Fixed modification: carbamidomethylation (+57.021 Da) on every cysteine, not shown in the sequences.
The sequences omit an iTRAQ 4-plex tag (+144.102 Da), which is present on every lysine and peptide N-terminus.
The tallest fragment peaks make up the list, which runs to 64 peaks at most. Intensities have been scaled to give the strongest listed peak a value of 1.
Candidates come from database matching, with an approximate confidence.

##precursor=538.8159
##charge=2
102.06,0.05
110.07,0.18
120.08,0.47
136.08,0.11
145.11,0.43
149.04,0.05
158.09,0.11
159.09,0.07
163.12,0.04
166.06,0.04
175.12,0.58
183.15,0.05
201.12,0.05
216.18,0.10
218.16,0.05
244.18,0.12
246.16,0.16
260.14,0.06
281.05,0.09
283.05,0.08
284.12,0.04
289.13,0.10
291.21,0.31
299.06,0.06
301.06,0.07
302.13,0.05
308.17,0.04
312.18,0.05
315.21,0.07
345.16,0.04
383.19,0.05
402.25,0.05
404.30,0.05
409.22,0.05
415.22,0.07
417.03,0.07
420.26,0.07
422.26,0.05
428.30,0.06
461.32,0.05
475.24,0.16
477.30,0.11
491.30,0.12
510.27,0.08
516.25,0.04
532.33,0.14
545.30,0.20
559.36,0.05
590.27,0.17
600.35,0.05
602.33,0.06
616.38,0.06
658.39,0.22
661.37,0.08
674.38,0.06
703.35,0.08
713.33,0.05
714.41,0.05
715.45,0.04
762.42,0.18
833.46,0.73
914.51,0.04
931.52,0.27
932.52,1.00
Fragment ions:
mz,ion
102.06,E immonium
145.11,tag ion
158.09,y1-NH3
175.12,y1
216.18,a1
244.18,b1
284.12,internal ATE-H2O
289.13,y2-NH3
302.13,internal ATE
315.21,b2
415.22,internal ATEL
532.33,y4
545.30,b4
658.39,b5
661.37,y5
762.42,y6
833.46,y7
Best match: VATELIMR [99%]
PTMs: only the fixed ones
Molecular formula: C44[13C]3H85N12[15N]O13S
Theoretical neutral mass: 1075.6182 Da
Backbone bonds with an ion: 6 of 7
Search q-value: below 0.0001
Residues whose order the peaks leave open: I6-M7

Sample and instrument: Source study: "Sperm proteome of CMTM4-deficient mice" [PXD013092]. The sample was prepared from Mus musculus. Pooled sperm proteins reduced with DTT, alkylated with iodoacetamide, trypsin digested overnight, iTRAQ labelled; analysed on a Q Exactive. Conditions of this sample: material: sperm; itraq mix: Cmtm4 knockout and wild type. The enzyme used for digestion was trypsin. Measurements were performed with Q Exactive as the instrument.